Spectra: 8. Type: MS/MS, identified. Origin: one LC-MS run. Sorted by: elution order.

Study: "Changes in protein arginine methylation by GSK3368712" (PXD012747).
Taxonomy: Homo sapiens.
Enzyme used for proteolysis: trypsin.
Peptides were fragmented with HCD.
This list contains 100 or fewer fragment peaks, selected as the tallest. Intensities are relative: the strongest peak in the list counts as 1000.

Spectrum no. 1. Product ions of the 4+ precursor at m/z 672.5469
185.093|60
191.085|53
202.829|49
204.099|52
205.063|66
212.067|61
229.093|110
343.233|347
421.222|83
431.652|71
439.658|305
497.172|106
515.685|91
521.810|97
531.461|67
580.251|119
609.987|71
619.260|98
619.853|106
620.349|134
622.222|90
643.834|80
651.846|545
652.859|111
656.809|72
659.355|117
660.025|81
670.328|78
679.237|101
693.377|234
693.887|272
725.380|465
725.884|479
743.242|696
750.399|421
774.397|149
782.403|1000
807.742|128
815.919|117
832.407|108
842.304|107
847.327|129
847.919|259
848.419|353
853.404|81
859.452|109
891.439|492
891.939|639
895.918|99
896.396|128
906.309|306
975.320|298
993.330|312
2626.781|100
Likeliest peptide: GGHM[Oxidation]DDGGYSMNFNM[Oxidation]SSSR[Methyl]GPLPVK
Estimated probability: 0.90
Peak annotations:
343.233 y3
497.172 b10 2+
622.222 b7-CH4SO
651.846 y12 2+
693.377 y13-CH4SO 2+
725.380 y13 2+
725.884 y13 2+ isotope
743.242 b8
750.399 y14-CH4SO 2+
782.403 y14 2+
815.919 y15-CH4SO 2+
842.304 b9-CH4SO
847.919 y15 2+
848.419 y15 2+ isotope
891.439 y16 2+
891.939 y16 2+ isotope
896.396 precursor 3+
906.309 b9
975.320 b10-H2O
993.330 b10

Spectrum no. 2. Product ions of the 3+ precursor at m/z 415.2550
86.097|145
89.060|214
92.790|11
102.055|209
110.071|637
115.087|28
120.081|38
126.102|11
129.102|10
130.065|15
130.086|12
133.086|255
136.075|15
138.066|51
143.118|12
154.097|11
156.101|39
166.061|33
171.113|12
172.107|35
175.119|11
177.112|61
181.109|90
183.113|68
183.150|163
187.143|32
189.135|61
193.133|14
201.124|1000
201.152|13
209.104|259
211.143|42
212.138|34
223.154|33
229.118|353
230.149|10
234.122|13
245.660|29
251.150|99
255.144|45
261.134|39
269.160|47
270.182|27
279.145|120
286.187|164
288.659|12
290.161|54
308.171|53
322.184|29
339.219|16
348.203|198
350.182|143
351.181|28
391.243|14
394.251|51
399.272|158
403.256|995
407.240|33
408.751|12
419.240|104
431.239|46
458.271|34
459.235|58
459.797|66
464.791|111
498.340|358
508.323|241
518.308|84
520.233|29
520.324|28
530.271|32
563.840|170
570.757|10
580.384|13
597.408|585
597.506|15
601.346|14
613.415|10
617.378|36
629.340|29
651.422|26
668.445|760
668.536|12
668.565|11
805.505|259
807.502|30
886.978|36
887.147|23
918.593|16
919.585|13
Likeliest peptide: VEPIHAVVLPR[Methyl]
Estimated probability: 0.99
Peak annotations:
86.097 immonium L/I
102.055 immonium E
110.071 immonium H
143.118 internal-AV-CO
171.113 internal-AV
172.107 y1-NH3
181.109 internal-HA-CO
183.150 internal-PI-CO
189.135 y1
201.124 a2
209.104 internal-HA
211.143 internal-PI
223.154 internal-IH-CO
229.118 b2
251.150 internal-IH
269.160 y2-NH3
270.182 internal-AVV
286.187 y2
288.659 b5 2+
308.171 internal-HAV
339.219 y9 3+
348.203 internal-PIH
399.272 y3
403.256 y7 2+
407.240 internal-HAVV
419.240 internal-PIHA
459.797 y8 2+
498.340 y4
508.323 y9 2+
518.308 internal-PIHAV
563.840 y10-H2O 2+
580.384 y5-NH3
597.408 y5
617.378 internal-PIHAVV
629.340 b6-H2O
651.422 y6-NH3
668.445 y6
805.505 y7
918.593 y8

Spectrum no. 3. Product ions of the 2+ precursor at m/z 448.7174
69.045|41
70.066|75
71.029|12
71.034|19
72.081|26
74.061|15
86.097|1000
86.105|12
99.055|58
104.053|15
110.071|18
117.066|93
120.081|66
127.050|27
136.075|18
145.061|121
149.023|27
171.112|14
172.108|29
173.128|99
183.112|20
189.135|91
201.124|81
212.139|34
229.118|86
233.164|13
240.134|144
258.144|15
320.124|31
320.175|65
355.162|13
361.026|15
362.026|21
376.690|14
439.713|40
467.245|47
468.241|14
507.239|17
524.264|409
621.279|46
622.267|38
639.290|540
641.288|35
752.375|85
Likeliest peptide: GSLDGFMR[Methyl]
Estimated probability: 0.99
Peak annotations:
86.097 immonium L/I
104.053 immonium M
117.066 a2
120.081 immonium F
127.050 b2-H2O
145.061 b2
172.108 y1-NH3
173.128 internal-SL-CO
183.112 internal-SL-H2O
189.135 y1
201.124 internal-SL
229.118 internal-LD
240.134 b3-H2O
258.144 b3
320.124 internal-DGF
320.175 y2
355.162 b4-H2O
376.690 y6 2+
439.713 precursor-H2O 2+
467.245 y3
507.239 y4-NH3
524.264 y4
621.279 y5-H2O
622.267 y5-NH3
639.290 y5
752.375 y6

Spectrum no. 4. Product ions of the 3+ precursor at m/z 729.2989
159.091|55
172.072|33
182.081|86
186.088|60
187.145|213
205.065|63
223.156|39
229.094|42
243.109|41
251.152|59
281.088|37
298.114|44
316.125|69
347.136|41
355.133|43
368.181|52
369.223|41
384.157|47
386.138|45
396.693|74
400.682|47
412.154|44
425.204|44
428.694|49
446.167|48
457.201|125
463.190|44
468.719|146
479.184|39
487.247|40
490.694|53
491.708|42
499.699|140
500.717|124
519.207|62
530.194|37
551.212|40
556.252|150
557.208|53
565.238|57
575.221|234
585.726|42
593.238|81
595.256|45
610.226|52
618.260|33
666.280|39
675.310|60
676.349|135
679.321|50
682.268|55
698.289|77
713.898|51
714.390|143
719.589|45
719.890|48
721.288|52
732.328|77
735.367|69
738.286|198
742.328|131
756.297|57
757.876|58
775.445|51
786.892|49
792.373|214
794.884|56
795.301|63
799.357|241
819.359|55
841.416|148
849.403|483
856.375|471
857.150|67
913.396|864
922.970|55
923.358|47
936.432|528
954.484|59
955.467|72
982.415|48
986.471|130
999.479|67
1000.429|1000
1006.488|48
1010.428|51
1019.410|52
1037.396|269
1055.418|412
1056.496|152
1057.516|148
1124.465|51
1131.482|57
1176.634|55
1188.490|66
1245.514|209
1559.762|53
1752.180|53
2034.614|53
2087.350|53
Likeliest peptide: GGGGSGGYYGQGGMSGGGWR[Methyl]GM[Oxidation]Y
Estimated probability: 0.99
Peak annotations:
159.091 immonium W
172.072 b3
182.081 y1
186.088 internal-GQ
205.065 internal-GM[Oxidation]
229.094 b4
243.109 internal-GQG
298.114 b5-H2O
316.125 b5
355.133 b6-H2O
384.157 internal-GYY
386.138 y3
396.693 y7-CH4SO 2+
412.154 b7-H2O
425.204 y8-CH4SO 2+
428.694 y7 2+
457.201 y8 2+
468.719 y9-CH4SO 2+
491.708 y9-H2O 2+
500.717 y9 2+
556.252 y4
565.238 a8
575.221 b8-H2O
593.238 b8
738.286 b9-H2O
742.328 y5
756.297 b9
792.373 y7-CH4SO
795.301 b10-H2O
799.357 y6
849.403 y8-CH4SO
856.375 y7
913.396 y8
923.358 b11-H2O
936.432 y9-CH4SO
982.415 y9-H2O
1000.429 y9
1037.396 b13-H2O
1055.418 b13
1131.482 y10
1188.490 y11
1245.514 y12

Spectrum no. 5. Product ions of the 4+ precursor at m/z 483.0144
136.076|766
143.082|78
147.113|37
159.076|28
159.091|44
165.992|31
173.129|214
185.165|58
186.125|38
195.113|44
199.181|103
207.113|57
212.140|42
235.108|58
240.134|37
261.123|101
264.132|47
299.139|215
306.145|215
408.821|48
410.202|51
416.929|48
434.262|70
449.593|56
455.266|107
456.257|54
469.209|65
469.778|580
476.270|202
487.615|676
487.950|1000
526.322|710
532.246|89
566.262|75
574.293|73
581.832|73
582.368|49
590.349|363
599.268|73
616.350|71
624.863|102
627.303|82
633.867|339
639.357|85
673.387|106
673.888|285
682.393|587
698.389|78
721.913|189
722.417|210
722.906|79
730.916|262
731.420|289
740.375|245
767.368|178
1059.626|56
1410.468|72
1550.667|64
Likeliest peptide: AAYYPPSQIAQLR[Methyl]PSPR
Estimated probability: 0.99
Peak annotations:
136.076 immonium Y
143.082 b2
195.113 internal-PP
207.113 internal-AY-CO
235.108 internal-AY
261.123 internal-YP
306.145 b3
410.202 internal-PPSQ
434.262 y7 2+
455.266 y12 3+
456.257 y4
469.209 b4
469.778 y8 2+
487.615 y13 3+
487.950 y13 3+ isotope
526.322 y9 2+
566.262 b5
581.832 y10-NH3 2+
590.349 y10 2+
624.863 y11-H2O 2+
633.867 y11 2+
673.387 y12-H2O 2+
673.888 y12-NH3 2+
682.393 y12 2+
721.913 y13-H2O 2+
722.417 y13-H2O 2+ isotope
730.916 y13 2+
731.420 y13 2+ isotope

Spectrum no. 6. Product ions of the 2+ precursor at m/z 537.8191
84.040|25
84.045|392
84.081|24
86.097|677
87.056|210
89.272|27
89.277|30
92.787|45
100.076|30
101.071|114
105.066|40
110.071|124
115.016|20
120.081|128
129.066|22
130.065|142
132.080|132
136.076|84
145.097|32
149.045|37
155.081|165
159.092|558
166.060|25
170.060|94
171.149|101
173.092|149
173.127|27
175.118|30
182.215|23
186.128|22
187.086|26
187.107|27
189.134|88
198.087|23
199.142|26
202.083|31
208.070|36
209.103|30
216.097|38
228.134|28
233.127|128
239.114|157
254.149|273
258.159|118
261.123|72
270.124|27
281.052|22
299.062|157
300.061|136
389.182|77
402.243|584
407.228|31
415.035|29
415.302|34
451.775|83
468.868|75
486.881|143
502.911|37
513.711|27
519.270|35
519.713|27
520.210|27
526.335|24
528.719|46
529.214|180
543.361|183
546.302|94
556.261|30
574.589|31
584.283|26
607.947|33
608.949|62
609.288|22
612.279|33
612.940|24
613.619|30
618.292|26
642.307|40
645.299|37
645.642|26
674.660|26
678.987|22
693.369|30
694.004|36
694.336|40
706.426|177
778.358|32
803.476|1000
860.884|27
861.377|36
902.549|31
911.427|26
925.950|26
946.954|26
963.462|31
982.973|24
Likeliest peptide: ATVPYQLLR[Methyl]
Estimated probability: 0.99
Peak annotations:
84.045 immonium Q-NH3
86.097 immonium L/I
101.071 immonium Q
136.076 immonium Y
145.097 a2
155.081 b2-H2O
173.092 b2
189.134 y1
233.127 internal-PY-CO
254.149 b3-H2O
261.123 internal-PY
389.182 internal-PYQ
402.243 y6 2+
415.302 y3
451.775 y7 2+
526.335 y4-NH3
543.361 y4
706.426 y5
803.476 y6
902.549 y7

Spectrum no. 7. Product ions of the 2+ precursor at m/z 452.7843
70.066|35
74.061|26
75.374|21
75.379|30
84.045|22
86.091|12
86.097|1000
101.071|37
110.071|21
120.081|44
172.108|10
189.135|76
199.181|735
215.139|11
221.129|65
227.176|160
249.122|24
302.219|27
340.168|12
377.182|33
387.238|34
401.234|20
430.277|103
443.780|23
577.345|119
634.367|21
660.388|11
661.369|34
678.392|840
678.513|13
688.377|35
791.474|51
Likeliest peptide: LITFQLR[Methyl]
Estimated probability: 0.99
Peak annotations:
74.061 immonium T
84.045 immonium Q-NH3
86.097 immonium L/I
101.071 immonium Q
120.081 immonium F
172.108 y1-NH3
189.135 y1
199.181 a2
215.139 internal-IT
221.129 internal-TF-CO
227.176 b2
249.122 internal-TF
302.219 y2
377.182 internal-TFQ
387.238 y6-H2O 2+
430.277 y3
443.780 precursor-H2O 2+
577.345 y4
660.388 y5-H2O
661.369 y5-NH3
678.392 y5
791.474 y6

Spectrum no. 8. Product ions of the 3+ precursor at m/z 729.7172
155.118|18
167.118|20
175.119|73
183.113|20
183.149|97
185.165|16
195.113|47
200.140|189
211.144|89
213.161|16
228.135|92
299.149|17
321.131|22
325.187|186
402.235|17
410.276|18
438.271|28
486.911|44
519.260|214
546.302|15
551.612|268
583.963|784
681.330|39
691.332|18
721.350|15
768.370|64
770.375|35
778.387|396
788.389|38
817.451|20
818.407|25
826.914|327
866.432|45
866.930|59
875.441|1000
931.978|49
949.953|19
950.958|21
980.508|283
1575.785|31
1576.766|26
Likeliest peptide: NLPLPPPPPPR[Methyl]GGDLMAYDR
Estimated probability: 0.90
Peak annotations:
167.118 internal-PP-CO
175.119 y1
183.149 internal-LP-CO
195.113 internal-PP
200.140 a2
211.144 internal-LP
228.135 b2
325.187 b3
410.276 a4
438.271 b4
681.330 y12 2+
721.350 y13-NH3 2+
768.370 y6
778.387 y14 2+
818.407 y15-NH3 2+
826.914 y15 2+
866.432 y16-H2O 2+
866.930 y16-NH3 2+
875.441 y16 2+
931.978 y17 2+
980.508 y18 2+